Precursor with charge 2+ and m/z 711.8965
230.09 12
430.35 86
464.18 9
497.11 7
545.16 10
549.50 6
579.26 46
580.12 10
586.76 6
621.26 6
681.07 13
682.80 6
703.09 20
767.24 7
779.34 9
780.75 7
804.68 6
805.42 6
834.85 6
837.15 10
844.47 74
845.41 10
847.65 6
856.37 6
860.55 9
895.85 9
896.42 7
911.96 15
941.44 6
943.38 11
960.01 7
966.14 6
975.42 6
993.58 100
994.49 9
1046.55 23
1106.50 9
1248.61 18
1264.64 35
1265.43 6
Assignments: 430.35: y4 | 545.16: y5 +D | 844.47: y8 +VTV | 1046.55: y10 +SD | 464.18: b2 +(+229.16)-FS | 579.26: b3 +D | 779.34: b5 +VT | 993.58: b7 +VD | 1106.50: b8 +L | 1248.61: b10 +AA | 941.44: y9-H2O | 860.55: b6-H2O | 975.42: b7-H2O | 703.09: parent-H2O++ | 580.12: b3 iso1 | 845.41: y8 iso1 | 994.49: b7 iso1
Best match: (+229.16)-FSDVTVDLAAR
Match confidence: high, 99%
Mods: a TMT 6/10/11-plex tag on the N-terminus | Chemical formula: C60[13C]4H104N15[15N]O20 | Theoretical neutral mass: 1421.7717 Da | Precursor mass error: +4.7 ppm | Intensity explained: 69% | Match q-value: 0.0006 | Source protein: KDP operon transcriptional regulatory protein KdpE (kdpE, P21866) | Protein's organism: Escherichia coli

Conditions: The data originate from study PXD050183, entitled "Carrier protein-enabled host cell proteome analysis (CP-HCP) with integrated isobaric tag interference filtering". Sample: Escherichia coli. DH5-alpha E. coli grown in LB, lysed, trypsin-digested, TMT-labelled and multiplexed with varying carrier proteome and BSA; analysed on Orbitrap Fusion by data-dependent MS2 or SPS-MS3 with real-time search. Conditions of this sample: strain: DH5-alpha; material: cell lysate digest; medium: LB broth. The peptides come from proteins digested with trypsin. Acquired on Orbitrap Fusion with CID. Low-resolution MS/MS; allow 0.5 m/z on fragment masses.